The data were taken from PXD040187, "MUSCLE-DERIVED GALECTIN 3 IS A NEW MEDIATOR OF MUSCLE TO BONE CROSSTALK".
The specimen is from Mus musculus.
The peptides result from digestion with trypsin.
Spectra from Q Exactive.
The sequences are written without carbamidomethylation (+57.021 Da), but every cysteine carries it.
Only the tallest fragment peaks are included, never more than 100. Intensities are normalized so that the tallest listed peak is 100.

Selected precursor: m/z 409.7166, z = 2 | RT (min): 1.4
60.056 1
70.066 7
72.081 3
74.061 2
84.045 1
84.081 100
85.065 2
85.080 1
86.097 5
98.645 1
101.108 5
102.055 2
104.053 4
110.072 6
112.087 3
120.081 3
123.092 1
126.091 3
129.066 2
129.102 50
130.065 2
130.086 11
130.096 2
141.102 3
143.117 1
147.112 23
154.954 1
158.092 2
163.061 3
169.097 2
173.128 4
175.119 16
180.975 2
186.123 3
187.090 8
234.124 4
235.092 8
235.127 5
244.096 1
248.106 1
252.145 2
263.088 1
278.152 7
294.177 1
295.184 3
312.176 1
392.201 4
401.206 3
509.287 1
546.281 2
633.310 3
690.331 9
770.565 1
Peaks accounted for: 84.081: Imm-K-17 | 101.108: a1 | 110.072: Imm-H | 112.087: Imm-R-17 | 120.081: Imm-F | 158.092: y1-17 | 169.097: b2-17 | 175.119: y1 | 186.123: b2 | 312.176: y2 | 401.206: precursor-17(2+) | 546.281: y4 | 633.310: y5 | 690.331: y6
Peptide: KGSSFHR, 90%
Modifications: none
Calculated mass: 817.4195 Da
Explained intensity: 46%
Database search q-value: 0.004
Observed mass: 817.419 Da
Termini: one end was not made by the enzyme
Residues the ladder does not order: S4-F5